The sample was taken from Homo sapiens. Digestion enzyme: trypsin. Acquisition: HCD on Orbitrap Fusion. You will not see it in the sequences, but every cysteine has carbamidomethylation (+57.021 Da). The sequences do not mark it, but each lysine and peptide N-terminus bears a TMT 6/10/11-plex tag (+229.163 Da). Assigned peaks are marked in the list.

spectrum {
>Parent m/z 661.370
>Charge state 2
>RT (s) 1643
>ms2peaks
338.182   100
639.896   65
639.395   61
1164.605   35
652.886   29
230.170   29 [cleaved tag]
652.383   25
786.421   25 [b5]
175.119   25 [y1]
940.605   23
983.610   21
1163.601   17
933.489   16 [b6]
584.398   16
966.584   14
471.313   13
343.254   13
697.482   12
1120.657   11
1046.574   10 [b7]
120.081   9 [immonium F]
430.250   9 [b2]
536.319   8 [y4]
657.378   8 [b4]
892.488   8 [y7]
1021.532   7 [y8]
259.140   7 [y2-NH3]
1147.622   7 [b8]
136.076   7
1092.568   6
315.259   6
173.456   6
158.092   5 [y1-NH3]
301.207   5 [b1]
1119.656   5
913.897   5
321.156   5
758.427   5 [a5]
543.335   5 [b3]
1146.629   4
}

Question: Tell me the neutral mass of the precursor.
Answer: Mass (neutral) 1320.725 Da, computed as (m/z − 1.00728) × 2.

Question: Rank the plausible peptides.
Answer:
1. AELNEFLTR - very strong